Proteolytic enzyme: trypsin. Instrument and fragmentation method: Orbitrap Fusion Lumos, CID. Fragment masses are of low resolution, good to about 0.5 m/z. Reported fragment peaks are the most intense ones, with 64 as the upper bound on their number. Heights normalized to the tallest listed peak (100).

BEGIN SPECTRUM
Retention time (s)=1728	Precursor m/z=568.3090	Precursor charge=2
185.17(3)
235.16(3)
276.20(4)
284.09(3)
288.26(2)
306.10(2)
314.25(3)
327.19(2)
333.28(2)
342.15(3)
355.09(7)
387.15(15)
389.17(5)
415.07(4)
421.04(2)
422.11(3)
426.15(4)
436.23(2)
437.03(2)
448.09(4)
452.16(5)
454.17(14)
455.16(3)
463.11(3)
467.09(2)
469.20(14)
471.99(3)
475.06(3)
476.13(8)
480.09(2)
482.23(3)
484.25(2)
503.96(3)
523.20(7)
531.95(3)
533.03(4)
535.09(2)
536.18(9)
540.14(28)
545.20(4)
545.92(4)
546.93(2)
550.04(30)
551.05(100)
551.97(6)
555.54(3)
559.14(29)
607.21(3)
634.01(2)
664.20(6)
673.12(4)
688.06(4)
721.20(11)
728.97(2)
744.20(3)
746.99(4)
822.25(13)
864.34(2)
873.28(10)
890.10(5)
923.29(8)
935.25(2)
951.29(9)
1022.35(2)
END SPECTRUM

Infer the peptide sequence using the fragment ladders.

With a charge of 2+, the precursor at m/z 568.3090 amounts to 1134.603 Da as a neutral molecule.

y ions: C-terminus first, starting mass water plus a proton (19.018):
y? 389.17: +370.15 = residues not identified by this step
y? 536.18: +147.01 = F
y? 607.21: +71.03 = A
y? 664.20: +56.99 = G
y? 721.20: +57.00 = G
y? 822.25: +101.05 = T
y? 951.29: +129.04 = E
y? 1022.35: +71.06 = A
The gap from the last y ion to the whole peptide (MH+) is 113.26, which corresponds to L/I

b-ion series, N-terminus onward, starting at 1.007 (a proton):
b? 415.07: +414.06 = a gap that could be C(+125.05) + W
b? 471.99: +56.92 = G

These steps get as far as LAETGGAF<370.15>, leaving the gaps open. L = Leu or Ile.

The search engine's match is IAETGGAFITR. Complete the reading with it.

ITR weighs 370.233, for the gap of 370.15.
The peptide's calculated mass is 1134.603 Da.

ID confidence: almost certain
Annotation:
y3	389.17
y4	536.18
y5	607.21
y6	664.20
y7	721.20
y8	822.25
y9	951.29
y9^2+	476.13
y10	1022.35
b4	415.07
b5	471.99
b5-18	454.17
a4	387.15
precursor-18^2+	559.14
b5-18 M+1	455.16